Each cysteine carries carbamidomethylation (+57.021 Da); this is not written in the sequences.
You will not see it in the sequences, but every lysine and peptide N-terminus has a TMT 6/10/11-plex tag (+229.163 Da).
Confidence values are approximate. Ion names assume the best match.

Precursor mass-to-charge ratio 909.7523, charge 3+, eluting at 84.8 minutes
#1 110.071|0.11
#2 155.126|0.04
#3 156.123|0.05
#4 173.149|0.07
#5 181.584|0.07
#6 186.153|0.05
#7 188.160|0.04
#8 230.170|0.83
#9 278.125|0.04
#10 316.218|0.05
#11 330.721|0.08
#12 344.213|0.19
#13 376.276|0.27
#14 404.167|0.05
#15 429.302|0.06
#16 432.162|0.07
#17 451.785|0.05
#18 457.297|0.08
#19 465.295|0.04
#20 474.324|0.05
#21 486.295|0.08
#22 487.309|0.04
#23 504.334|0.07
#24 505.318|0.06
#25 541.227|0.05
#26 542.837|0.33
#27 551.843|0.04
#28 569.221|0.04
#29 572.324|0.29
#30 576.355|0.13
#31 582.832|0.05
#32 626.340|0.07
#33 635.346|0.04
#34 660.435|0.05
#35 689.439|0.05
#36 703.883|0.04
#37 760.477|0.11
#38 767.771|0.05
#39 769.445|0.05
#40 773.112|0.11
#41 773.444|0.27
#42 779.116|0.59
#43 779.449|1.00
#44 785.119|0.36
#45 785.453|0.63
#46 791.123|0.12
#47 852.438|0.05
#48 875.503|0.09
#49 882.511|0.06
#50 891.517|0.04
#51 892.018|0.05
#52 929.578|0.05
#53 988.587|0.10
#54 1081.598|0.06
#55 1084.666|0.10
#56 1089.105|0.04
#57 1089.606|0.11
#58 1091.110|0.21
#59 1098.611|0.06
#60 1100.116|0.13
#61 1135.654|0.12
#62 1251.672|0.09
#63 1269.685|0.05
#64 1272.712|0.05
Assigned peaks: 376.276 = y1 +K; 504.334 = y2 +Q; 660.435 = y3 +R; 330.721 = y3(2+); 451.785 = y5(2+) +LE; 344.213 = b1 +N; 457.297 = b2 +I; 572.324 = b3 +D; 929.578 = b4 +K; 465.295 = b4(2+); 487.309 = y2-NH3; 486.295 = y6-H3PO4(2+); 1084.666 = y7-H3PO4; 542.837 = y7-H3PO4(2+); 316.218 = a1; 429.302 = a2; 230.170 = cleaved tag
Candidates, best first:
1. NIDKS(ph)S(ph)S(ph)DIS(ph)LERQK (high, 95%)
Mods: phosphorylation on S5, phosphorylation on S6, phosphorylation on S7 and phosphorylation on S10 | Mass error: +0.4 ppm | Explained intensity: 31% | Bond coverage: 8 of 14 | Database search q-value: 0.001 | Source protein: Uncharacterized protein (PF3D7_1460500, Q8IKM7) | Taxon: Plasmodium falciparum | Measured neutral mass: 2726.235 Da | Order taken from the database: S5-S10, L11-E12

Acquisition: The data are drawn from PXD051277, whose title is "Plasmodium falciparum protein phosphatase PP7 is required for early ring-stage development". The specimen is from Plasmodium falciparum 3D7. The sample: strain: 3D7 DiCre PP7-HA:loxP; material: schizonts (saponin-lysed parasite pellet); medium: RPMI 1640 with Albumax II in human erythrocytes; extract: SMOAC phosphopeptide enrichment, basic reversed-phase fractionation; tmt channels: vehicle (DMSO) vs rapamycin-induced PP7 disruption, 5 each; fraction: fraction 4. enzyme=trypsin. Instrument: Orbitrap Eclipse (fragmentation by HCD).